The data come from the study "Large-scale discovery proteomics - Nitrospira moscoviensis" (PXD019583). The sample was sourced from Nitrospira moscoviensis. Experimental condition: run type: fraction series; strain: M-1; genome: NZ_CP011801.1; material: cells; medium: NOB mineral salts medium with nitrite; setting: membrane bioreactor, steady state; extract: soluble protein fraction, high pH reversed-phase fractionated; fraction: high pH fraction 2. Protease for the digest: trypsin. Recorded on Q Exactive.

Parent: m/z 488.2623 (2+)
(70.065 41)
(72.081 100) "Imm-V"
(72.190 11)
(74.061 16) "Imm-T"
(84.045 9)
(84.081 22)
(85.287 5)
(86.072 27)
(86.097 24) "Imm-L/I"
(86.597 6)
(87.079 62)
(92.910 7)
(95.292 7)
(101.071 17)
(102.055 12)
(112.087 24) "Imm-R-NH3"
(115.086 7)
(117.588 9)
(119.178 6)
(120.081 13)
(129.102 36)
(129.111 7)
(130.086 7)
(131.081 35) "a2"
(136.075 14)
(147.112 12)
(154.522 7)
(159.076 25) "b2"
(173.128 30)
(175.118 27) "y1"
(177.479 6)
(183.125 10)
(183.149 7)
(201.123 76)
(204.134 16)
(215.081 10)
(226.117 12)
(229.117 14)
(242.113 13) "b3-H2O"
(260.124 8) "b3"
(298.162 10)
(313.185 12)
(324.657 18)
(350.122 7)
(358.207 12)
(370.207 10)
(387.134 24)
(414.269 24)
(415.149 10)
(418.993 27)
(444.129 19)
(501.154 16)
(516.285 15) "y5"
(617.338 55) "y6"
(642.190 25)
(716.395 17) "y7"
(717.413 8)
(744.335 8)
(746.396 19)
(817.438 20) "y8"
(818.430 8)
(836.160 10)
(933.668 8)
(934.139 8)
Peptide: SATVTNGGLR [99%]
Mods: none
Molecular formula: C39H70N14O15
Calculated monoisotopic mass: 974.5145 Da
Error: -4.6 ppm
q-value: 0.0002
Source protein: Metallo-beta-lactamase domain-containing protein (NITMOv2_4524, A0A0K2GIW5)
Protein positions: 119-128
Species: Nitrospira moscoviensis
Precursor neutral mass: 974.510 Da
Residues the ladder does not order: S1-A2, N6-L9